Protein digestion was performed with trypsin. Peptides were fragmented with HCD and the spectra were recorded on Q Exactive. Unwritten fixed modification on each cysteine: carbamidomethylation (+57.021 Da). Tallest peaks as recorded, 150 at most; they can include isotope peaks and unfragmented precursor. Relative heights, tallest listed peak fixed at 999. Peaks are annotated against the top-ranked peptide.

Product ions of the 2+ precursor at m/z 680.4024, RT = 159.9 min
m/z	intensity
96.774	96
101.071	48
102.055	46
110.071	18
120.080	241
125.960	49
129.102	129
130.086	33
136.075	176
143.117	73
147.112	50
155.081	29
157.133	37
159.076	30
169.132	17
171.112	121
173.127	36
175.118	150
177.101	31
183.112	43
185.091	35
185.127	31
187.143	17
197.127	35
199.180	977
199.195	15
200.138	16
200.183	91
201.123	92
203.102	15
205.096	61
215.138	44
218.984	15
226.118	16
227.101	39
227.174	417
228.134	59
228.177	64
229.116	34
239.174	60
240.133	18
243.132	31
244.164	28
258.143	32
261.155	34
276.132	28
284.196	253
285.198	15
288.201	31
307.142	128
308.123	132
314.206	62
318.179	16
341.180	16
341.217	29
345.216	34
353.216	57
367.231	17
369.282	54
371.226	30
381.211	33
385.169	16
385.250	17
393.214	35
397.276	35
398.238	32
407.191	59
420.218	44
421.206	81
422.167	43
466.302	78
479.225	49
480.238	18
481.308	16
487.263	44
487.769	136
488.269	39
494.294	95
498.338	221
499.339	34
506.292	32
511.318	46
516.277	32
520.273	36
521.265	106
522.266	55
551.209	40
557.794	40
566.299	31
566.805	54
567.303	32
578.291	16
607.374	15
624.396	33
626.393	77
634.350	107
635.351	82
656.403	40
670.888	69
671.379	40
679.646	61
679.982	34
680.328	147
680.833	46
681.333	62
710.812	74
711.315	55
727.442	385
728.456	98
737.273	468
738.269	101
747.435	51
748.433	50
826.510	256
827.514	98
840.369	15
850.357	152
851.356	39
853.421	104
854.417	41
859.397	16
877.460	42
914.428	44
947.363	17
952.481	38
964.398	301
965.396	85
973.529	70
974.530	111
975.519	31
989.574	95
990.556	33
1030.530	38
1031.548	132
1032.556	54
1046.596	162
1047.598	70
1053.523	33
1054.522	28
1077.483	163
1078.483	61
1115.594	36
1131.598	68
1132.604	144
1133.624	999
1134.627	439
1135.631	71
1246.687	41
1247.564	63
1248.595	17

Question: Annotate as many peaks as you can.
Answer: y(1) = 175.118, y(2) = 288.201, y(4) = 498.338, y(5) = 626.393, y(6) = 727.442, y(7) = 826.510, y(8) = 989.574, y(9) = 1046.596, y(10) = 1133.624, b(2) = 227.174, b(3) = 314.206, b(4) = 371.226, y(4)-NH3 = 481.308, b(4)-H2O = 353.216, b(5)-H2O = 516.277, a(2) = 199.180, int IS-CO = 173.127, int IS-H2O = 183.112, int IS = 201.123, int QP = 226.118, int ISG-H2O = 240.133, int ISG = 258.143, int SGY = 308.123, int SGYV = 407.191, int ISGY = 421.206, imm. Q = 101.071, imm. Y = 136.075, a(2) 13C = 200.183, b(2) 13C = 228.177, y(4) 13C = 499.339, y(7) 13C = 827.514, y(9) 13C = 1047.598, y(10) 13C = 1134.627, y(10) 13C2 = 1135.631

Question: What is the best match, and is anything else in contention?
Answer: IISGYVTQPLLR
Assignment confidence: firm, 99%
Could also be: none close
Looks chimeric with: IGLLNIGEEDCK, charge 2, m/z 680.84; its peaks: y(1) = 147.112, b(2) = 171.112, b(3) = 284.196, y(2) = 307.142, b(4) = 397.276, y(3) = 422.167, b(5) = 511.318, y(4) = 551.209, y(6) = 737.273, y(7) = 850.357, y(8) = 964.398, y(9) = 1077.483